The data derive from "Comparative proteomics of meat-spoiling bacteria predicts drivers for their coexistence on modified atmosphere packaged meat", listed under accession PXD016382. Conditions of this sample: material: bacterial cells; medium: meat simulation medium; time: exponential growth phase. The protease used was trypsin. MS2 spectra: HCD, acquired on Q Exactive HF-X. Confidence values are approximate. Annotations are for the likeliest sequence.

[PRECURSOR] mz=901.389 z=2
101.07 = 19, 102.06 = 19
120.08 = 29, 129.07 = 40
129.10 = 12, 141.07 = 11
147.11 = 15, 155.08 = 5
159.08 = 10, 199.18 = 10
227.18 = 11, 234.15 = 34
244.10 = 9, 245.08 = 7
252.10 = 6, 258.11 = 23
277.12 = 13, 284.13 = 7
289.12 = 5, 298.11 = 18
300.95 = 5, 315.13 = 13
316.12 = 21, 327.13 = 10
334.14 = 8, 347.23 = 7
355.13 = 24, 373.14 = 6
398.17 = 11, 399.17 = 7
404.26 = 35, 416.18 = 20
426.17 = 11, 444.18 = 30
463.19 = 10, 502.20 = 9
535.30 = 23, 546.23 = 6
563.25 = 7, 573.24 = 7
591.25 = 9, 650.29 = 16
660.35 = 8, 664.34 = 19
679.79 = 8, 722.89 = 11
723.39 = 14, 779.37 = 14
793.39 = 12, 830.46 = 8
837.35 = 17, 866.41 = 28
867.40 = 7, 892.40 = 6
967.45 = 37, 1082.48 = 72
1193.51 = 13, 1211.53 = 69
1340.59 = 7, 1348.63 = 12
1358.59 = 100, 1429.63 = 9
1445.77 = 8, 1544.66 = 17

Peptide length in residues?
17 residues.

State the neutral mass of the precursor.
The value is 1800.763 Da, the product of (m/z − 1.00728) and 2.

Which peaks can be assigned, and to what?
147.11 = y1; 234.15 = y2; 347.23 = y3; 404.26 = y4; 535.30 = y5; 664.34 = y6; 779.37 = y7; 866.41 = y8; 967.45 = y9; 1082.48 = y10; 1211.53 = y11; 1358.59 = y12; 1429.63 = y13; 1544.66 = y14; 837.35 = y15^2; 129.07 = b2; 258.11 = b3; 373.14 = b4; 444.18 = b5; 591.25 = b6; 129.10 = y1-18; 1193.51 = y11-18; 1340.59 = y12-18; 355.13 = b4-18; 426.17 = b5-18; 573.24 = b6-18; 101.07 = a2; 416.18 = a5; 563.25 = a6; 245.08 = internal EN(+0.98); 277.12 = internal FE; 298.11 = internal AEN(+0.98)-18; 316.12 = internal AEN(+0.98); 334.14 = internal N(+0.98)AF; 463.19 = internal EN(+0.98)AF; 102.06 = immonium E; 120.08 = immonium F

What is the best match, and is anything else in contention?
GAEN(+0.98)AFEDTSDEMGLSK - high

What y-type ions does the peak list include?
y1, y2, y3, y4, y5, y6, y7, y8, y9, y10, y11, y12, y13, y14 and y15.

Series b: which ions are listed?
b2, b3, b4, b5 and b6.

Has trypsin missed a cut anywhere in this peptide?
Missed sites: 0.

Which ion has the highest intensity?
Peak at m/z 1358.59, assigned y12: the last 12 residues (FEDTSDEMGLSK), charge 1+.